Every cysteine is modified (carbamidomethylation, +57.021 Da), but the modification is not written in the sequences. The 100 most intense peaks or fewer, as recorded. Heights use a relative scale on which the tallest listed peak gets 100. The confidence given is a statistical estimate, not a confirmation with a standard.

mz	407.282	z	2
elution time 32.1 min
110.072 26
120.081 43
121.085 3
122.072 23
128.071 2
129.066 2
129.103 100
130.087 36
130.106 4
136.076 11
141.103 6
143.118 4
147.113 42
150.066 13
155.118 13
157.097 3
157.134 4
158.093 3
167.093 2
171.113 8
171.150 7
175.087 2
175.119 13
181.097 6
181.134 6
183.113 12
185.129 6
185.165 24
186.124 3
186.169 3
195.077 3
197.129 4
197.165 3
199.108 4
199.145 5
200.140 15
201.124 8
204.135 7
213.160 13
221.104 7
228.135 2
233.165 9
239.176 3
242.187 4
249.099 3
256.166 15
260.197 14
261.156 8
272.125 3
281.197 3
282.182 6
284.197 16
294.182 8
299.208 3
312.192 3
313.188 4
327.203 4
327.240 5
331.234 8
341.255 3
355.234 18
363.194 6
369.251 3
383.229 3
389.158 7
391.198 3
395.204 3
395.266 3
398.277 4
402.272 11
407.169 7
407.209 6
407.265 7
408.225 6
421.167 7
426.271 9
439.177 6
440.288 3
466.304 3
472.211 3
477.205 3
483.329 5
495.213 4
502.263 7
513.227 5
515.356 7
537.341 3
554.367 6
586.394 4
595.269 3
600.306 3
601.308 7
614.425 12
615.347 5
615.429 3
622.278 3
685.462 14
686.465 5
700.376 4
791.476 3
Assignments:
147.113  y1
260.197  y2
331.234  y3
402.272  y4
515.356  y5
614.425  y6
685.462  y7
200.140  b2
299.208  b3
483.329  b5
554.367  b6
129.103  y1-18
130.087  y1-17
242.187  y2-18
183.113  b2-17
281.197  b3-18
282.182  b3-17
395.266  b4-17
466.304  b5-17
233.165  b5-18(2+)
537.341  b6-17
398.277  prec-18(2+)
256.166  LAA internal
284.197  AVL internal
355.234  AVLA internal
369.251  LAAL internal
130.106  y1-18 iso1
615.429  y6 iso1
686.465  y7 iso1
Top candidate: KAVLAALK
P(correct): 99%
Molecular formula: C38H72N10O9
Monoisotopic mass: 812.5484 Da
Explained intensity: 45%
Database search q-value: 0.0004
Protein match: Valine--tRNA ligase (Vars1, Q9Z1Q9)
Observed mass: 812.549 Da
Order taken from the database: none

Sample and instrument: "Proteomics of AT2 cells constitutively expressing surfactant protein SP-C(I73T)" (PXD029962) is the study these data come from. Sample source (organism): Mus musculus. The protease here was trypsin. Fragmentation was carried out by HCD, with Q Exactive HF as the instrument.